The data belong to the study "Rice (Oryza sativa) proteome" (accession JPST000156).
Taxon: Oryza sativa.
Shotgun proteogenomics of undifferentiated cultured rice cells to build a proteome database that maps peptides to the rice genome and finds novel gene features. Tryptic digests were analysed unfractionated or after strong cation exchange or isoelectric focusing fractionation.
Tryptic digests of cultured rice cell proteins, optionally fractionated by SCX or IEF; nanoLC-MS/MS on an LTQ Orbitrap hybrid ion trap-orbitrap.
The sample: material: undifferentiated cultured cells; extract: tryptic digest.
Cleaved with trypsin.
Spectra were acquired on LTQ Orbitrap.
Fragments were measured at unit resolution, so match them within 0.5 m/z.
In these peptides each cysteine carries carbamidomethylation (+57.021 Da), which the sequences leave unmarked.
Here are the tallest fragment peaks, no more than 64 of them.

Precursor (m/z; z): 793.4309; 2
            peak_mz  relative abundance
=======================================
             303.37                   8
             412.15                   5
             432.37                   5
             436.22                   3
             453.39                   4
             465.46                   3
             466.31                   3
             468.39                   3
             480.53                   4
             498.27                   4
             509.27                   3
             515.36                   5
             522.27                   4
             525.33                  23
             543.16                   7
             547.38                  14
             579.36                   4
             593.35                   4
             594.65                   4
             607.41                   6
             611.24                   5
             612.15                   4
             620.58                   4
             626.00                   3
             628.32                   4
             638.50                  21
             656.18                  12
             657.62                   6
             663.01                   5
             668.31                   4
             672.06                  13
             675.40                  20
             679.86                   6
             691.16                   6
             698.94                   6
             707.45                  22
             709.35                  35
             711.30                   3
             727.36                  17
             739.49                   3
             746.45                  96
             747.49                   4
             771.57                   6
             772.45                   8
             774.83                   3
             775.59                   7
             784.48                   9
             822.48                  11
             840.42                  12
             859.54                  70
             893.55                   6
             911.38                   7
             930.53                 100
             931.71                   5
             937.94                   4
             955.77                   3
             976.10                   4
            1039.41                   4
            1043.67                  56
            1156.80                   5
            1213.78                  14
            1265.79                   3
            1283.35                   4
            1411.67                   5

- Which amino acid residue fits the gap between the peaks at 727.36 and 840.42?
  The gap comes to 113.06. The residue that fits is leucine or isoleucine (L/I), residue mass 113.08.

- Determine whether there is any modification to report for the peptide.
  The answer is no.

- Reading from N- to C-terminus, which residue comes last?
  R, arginine.

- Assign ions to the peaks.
  303.37 y2
432.37 y3
547.38 y4
675.40 y5
746.45 y6
859.54 y7
930.53 y8
1043.67 y9
1156.80 y10
1213.78 y11
607.41 y11²⁺
672.06 y12²⁺
707.45 y13²⁺
727.36 b8
840.42 b9
1411.67 b14
412.15 b5-H2O
525.33 b6-H2O
638.50 b7-H2O
709.35 b8-H2O
822.48 b9-H2O
893.55 b10-H2O
1265.79 b13-H2O
515.36 a6
784.48 parent-H2O²⁺
747.49 y6 iso1
931.71 y8 iso1

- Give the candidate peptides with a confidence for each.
  TAAEGLLAIAQDEKR [99%]

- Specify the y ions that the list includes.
  y2, y3, y4, y5, y6, y7, y8, y9, y10, y11, y12 and y13.